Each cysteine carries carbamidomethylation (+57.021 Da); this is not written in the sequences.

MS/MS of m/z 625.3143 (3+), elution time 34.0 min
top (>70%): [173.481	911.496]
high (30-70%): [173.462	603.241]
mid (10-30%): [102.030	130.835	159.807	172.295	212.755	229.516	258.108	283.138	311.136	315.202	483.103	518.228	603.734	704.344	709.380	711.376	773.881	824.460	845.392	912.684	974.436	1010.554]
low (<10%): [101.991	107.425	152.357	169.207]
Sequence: EAGAEGTTFVSLSTAHPAK
Est. probability: 0.90
Theoretical neutral mass: 1872.9218 Da
Explained intensity: 32%
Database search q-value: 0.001
Residues whose order the peaks leave open: E1-G3, A4-F9, S13-H16, P17-K19
Ion assignments:
315.20	y3
711.38	y7
824.46	y8
911.50	y9
1010.55	y10
258.11	b3
311.14	b4-H2O

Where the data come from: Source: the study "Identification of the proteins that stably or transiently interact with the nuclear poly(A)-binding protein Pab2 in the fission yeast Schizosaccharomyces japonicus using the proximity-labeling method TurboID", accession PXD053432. The biological material was derived from Schizosaccharomyces japonicus. The peptides come from proteins digested with trypsin. The spectra come from Orbitrap Fusion, and fragmentation was by HCD.